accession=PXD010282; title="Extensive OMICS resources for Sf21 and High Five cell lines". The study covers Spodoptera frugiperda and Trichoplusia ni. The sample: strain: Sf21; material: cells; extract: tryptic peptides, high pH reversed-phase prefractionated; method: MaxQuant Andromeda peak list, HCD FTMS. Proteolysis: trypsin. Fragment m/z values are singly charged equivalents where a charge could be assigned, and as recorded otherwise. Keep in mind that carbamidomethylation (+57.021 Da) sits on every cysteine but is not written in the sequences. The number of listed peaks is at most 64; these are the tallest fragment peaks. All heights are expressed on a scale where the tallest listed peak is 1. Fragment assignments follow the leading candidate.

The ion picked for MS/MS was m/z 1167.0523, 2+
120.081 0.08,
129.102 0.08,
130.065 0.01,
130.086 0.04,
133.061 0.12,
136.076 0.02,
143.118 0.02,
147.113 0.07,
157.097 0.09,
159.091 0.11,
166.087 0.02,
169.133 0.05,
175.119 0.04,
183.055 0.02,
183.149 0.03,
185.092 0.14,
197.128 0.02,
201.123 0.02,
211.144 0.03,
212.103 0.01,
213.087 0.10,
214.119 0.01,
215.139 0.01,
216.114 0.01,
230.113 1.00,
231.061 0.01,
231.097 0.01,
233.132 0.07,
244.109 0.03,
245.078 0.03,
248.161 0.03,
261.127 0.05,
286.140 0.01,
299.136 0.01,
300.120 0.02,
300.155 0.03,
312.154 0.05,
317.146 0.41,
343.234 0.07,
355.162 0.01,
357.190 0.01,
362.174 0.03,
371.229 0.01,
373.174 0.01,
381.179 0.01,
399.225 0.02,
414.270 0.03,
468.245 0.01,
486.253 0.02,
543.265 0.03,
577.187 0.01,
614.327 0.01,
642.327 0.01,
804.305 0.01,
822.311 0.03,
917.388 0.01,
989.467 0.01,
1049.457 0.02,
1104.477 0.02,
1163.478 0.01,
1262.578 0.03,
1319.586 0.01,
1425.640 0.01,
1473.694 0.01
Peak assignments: y1 +N at 133.061, y2 +P at 230.113, y3 +S at 317.146, b2 +M[+15.9949]I at 261.127, b3 +T at 362.174, b7 at 822.311, b9 +LN at 1049.457, b10 +N at 1163.478, b11 +V at 1262.578, b12 +G at 1319.586, y2-H2O at 212.103, y2-NH3 at 213.087, y3-H2O at 299.136, y3-NH3 at 300.120, b2-CH4SO at 197.128, b7-H2O at 804.305, b8-H2O at 917.388, a2 at 233.132, VG-CO internal at 129.102, VG internal at 157.097, SP internal at 185.092, SL internal at 201.123, NV internal at 214.119, IT internal at 215.139, GW-CO internal at 216.114, TE internal at 231.097, GW internal at 244.109, ED internal at 245.078, ADV internal at 286.140, IAD internal at 300.155, GWI internal at 357.190, IADV internal at 399.225, imm(W) at 159.091
Hits:
1. M[+15.9949]ITEEDSLNNVGWIADVISPN (confident, 99%)
Modified residues: oxidation on M1; Mass error: +0.3 ppm; Share of listed intensity explained: 76%; Bonds covered: 10 of 20; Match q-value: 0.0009